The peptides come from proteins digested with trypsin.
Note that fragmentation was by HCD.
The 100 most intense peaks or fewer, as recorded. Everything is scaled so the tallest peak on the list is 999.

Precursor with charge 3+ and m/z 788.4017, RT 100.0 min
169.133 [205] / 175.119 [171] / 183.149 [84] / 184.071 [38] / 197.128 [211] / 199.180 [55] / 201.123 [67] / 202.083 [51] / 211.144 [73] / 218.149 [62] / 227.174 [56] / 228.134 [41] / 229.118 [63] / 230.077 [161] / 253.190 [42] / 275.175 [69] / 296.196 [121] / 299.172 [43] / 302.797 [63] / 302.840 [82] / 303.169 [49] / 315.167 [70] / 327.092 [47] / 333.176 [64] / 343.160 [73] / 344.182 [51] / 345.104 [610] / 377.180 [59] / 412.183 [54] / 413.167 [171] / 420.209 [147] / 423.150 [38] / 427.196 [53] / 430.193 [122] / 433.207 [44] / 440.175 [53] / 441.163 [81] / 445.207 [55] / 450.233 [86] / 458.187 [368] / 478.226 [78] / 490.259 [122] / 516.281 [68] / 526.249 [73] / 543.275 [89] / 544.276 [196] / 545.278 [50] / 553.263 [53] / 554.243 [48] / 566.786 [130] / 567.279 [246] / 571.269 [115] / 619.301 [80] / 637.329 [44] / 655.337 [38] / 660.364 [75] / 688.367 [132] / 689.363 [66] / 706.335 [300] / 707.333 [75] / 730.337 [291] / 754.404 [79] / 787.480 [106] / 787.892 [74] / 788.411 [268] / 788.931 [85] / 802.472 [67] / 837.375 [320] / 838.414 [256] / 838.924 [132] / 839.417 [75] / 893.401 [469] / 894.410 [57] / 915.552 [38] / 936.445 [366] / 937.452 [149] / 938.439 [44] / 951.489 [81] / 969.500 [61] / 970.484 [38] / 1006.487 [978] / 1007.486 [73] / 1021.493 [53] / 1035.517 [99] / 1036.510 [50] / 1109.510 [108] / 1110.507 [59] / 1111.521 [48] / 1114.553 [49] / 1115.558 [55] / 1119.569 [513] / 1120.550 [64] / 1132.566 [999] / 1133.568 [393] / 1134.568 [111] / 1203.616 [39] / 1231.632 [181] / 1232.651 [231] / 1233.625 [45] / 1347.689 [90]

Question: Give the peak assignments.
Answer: 1132.566 = b11, 1133.568 = b11 13C, 936.445 = y8, 837.375 = y7, 706.335 = y6, 838.414 = y15++, 544.276 = internal PPSYV, 1231.632 = b12, 175.119 = y1, 937.452 = y8 13C, 688.367 = b7, 566.786 = y10++, 490.259 = y4, 296.196 = internal VPV, 1134.568 = b11 13C2, 1035.517 = y9, 450.233 = a5, 951.489 = b10-H2O, 619.301 = y5, 478.226 = b5, 707.333 = y6 13C, 315.167 = internal SGGL, 969.500 = b10, 377.180 = y3, 445.207 = internal PPSY, 1115.558 = b11-H2O 13C, 202.083 = internal SGG, 545.278 = internal PPSYV 13C, 1114.553 = b11-H2O, 228.134 = internal GGL, 184.071 = internal SGG-H2O

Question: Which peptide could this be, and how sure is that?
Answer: {"YSGGLPLPPSYVPVVMSELSDR": 0.99}

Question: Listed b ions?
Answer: b5, b7, b10, b11 and b12.

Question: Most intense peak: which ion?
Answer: At m/z 1132.566: b11, corresponding to the first 11 residues (YSGGLPLPPSY), charge 1+.

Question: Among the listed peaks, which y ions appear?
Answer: y1, y3, y4, y5, y6, y7, y8, y9, y10 and y15.

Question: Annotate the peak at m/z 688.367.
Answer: At m/z 688.367: b7, corresponding to the first 7 residues (YSGGLPL), charge 1+.